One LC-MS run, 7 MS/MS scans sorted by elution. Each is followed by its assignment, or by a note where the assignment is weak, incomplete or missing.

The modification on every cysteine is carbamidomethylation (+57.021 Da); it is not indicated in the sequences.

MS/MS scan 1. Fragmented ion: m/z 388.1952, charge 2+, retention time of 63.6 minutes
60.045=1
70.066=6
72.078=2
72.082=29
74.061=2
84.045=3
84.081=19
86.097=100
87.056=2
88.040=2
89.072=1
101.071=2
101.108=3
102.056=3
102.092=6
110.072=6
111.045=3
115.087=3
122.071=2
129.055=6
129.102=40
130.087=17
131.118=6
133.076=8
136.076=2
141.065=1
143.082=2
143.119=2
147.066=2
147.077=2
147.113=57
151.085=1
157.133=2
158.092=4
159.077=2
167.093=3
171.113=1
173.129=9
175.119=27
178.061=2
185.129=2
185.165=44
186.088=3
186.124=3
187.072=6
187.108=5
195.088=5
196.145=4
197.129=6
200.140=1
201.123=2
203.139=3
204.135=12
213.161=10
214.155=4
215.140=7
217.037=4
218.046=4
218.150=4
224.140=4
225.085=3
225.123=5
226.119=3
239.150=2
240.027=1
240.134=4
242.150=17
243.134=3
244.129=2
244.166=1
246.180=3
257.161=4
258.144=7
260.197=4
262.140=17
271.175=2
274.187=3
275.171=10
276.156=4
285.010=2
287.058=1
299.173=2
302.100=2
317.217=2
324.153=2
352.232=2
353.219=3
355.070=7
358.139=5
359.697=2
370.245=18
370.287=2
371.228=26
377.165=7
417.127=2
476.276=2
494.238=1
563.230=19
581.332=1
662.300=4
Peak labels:
72.082: immonium V
84.045: immonium E-H2O
84.081: immonium K-NH3
86.097: immonium L/I
88.040: immonium D
101.108: immonium K
102.056: immonium E
129.102: y1-H2O
130.087: y1-NH3
147.113: y1
159.077: int GE-CO
185.165: a2
187.072: int GE
213.161: b2
244.129: y2-H2O
262.140: y2
302.100: int GED
377.165: y3
417.127: int GEDD
563.230: y5
662.300: y6
Call: LVGEDDK
Assignment confidence: likely, 65%

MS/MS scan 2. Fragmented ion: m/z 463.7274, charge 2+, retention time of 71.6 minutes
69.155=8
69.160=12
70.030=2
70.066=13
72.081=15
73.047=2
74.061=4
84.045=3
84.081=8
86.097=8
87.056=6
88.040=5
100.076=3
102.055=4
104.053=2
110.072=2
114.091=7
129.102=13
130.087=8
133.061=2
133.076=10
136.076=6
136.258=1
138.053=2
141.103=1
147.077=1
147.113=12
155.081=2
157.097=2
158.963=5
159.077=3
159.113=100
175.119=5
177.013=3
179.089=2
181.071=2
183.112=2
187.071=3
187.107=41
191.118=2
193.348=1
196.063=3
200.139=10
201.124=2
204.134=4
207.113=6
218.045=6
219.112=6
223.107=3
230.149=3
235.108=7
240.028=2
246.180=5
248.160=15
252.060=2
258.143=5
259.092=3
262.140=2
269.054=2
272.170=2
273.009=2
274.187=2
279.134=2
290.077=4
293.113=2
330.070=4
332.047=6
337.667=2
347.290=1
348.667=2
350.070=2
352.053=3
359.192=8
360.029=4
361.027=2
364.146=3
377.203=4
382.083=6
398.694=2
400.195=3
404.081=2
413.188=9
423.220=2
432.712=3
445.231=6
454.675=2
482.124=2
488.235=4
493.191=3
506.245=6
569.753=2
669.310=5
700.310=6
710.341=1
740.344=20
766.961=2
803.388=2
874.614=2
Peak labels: -
Call: unknown

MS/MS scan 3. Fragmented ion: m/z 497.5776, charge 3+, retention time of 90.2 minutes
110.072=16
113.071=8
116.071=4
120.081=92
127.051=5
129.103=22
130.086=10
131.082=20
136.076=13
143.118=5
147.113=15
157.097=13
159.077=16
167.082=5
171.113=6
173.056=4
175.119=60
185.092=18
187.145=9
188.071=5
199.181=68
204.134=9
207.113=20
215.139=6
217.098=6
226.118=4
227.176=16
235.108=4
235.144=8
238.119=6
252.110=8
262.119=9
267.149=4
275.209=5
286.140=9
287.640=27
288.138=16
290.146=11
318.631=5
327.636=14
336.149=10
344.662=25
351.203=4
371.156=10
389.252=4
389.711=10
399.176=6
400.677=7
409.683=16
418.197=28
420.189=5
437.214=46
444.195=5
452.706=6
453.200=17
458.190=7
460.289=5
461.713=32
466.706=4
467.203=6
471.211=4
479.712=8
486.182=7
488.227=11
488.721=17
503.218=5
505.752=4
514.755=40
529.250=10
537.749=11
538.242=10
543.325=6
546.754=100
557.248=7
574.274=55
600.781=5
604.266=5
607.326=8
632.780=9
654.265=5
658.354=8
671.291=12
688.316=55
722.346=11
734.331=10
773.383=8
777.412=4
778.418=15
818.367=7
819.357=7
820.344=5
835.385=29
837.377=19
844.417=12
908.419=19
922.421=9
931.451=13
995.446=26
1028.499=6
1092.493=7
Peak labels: -
Call: not identified

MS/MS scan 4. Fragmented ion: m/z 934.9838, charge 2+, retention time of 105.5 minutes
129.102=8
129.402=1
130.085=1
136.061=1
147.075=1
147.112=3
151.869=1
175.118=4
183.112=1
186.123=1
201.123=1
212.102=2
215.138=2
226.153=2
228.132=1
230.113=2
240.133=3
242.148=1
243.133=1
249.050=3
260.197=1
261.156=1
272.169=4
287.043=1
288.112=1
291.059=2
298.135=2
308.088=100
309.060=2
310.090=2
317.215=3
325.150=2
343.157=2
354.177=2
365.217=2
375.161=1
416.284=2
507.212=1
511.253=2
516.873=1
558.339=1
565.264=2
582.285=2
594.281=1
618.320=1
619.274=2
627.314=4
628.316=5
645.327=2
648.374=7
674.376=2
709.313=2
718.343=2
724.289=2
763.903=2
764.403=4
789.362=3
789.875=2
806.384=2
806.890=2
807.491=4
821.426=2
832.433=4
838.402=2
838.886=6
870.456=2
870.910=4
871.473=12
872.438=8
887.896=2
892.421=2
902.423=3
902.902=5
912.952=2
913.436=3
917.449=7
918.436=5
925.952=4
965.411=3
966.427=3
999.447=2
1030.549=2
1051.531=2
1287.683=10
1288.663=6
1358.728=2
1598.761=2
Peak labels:
129.102: y1-H2O
130.085: y1-NH3
147.112: y1
201.123: a2
325.150: b3-H2O
343.157: b3
511.253: b5
565.264: b6-NH3
582.285: b6
763.903: y15++
764.403: y15++ 13C
832.433: y8
870.456: y17++
892.421: b9-NH3
1287.683: y12
1358.728: y13
Call: EVNPAAPETKPAISTESK
Assignment confidence: likely, 70%

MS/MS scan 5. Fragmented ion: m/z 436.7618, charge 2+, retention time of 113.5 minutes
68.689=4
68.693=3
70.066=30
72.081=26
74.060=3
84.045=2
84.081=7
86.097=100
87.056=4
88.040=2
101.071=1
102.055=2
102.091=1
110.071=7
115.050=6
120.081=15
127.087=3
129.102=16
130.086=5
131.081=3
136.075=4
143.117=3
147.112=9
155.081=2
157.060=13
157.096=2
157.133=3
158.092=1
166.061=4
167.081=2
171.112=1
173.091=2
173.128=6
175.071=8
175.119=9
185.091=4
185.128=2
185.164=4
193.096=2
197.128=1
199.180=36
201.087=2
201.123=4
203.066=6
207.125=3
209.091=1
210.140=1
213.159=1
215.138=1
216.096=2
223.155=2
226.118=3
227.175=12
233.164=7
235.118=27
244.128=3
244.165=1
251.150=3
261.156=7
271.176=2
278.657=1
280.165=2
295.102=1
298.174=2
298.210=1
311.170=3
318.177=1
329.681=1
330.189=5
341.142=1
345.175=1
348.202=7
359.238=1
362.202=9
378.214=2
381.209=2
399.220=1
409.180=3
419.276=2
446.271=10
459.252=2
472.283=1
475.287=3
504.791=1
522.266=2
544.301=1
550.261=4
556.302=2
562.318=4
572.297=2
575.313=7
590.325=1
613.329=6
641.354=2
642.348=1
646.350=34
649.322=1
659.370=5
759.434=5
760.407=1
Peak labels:
84.045: immonium E-H2O
86.097: immonium L/I
102.055: immonium E
158.092: y1-NH3
175.119: y1
199.180: a2
227.175: b2
271.176: y2-NH3
298.210: b3
359.238: y3
446.271: y4
575.313: y5
646.350: y6
759.434: y7
Call: LLAESAIR
Assignment confidence: probable, 85%
Precursor error: -4.2 ppm; Bonds covered: 6 of 7
Probable second peptide in the scan: SDPHIVPSITNK, charge 3, m/z 436.57; its peaks: y1 147.112, b2 203.066, y2 261.156, y3 362.202, y4 475.287, b5 550.261, y5 562.318, y6 659.370

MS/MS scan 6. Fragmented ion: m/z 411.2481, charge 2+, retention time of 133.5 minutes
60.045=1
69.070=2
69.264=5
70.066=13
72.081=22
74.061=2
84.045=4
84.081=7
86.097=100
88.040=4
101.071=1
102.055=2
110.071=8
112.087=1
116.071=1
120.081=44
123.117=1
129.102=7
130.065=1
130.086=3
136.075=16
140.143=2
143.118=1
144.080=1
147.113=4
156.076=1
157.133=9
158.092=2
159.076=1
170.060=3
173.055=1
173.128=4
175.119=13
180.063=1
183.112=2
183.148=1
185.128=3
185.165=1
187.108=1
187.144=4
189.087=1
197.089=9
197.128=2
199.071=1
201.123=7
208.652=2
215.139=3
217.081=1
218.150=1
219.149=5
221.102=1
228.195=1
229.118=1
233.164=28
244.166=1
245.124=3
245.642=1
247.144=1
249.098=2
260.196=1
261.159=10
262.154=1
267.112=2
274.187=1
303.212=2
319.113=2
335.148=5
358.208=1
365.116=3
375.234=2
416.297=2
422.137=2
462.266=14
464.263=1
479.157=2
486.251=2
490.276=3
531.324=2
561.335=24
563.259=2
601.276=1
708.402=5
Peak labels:
60.045: immonium S
72.081: immonium V
86.097: immonium L/I
112.087: immonium R-NH3
120.081: immonium F
158.092: y1-NH3
173.128: int SL-CO
175.119: y1
183.112: int SL-H2O
187.108: int VS
201.123: int SL
219.149: int FV-CO
233.164: a2
245.124: y2-NH3
247.144: int FV
261.159: b2
358.208: y3-NH3
375.234: y3
462.266: y4
561.335: y5
708.402: y6
Call: IFVSLSR
Assignment confidence: probable, 95%
Precursor error: +1.2 ppm; Bonds covered: 5 of 6

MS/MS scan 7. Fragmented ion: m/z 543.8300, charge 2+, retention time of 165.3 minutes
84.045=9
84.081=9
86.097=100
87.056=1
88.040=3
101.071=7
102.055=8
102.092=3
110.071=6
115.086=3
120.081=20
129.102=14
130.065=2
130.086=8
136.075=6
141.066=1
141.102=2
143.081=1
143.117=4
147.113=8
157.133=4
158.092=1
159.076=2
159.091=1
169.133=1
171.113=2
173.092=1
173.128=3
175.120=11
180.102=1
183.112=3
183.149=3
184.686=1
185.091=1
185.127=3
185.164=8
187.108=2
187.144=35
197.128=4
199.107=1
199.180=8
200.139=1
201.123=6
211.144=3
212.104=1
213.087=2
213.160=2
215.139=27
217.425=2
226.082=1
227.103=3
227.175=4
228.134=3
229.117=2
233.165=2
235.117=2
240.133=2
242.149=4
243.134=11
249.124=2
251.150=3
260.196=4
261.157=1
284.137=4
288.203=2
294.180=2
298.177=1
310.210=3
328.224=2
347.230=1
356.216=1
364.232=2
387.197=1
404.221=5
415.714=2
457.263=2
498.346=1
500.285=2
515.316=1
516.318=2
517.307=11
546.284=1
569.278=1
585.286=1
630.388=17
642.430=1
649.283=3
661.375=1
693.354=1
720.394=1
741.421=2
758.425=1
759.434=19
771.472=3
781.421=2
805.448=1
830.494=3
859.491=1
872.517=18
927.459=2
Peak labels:
86.097: immonium L/I
158.092: y1-NH3
175.120: y1
187.144: a2
197.128: b2-H2O
215.139: b2
288.203: y2
298.177: b3-H2O
498.346: y4
771.472: y7
872.517: y8
Call: TITTTALPIR
Assignment confidence: possible, 50%

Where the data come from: The specimen is from Danio rerio. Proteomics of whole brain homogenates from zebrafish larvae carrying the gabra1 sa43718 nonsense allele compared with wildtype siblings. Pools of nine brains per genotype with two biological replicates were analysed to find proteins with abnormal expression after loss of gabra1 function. TCA precipitation, PreOmics iST tryptic digestion, C18 nanoLC (180 min gradient), Q Exactive Plus DDA top10 positive mode, label-free spectral counts. Sample conditions: material: whole brain homogenate. The digest was prepared with trypsin.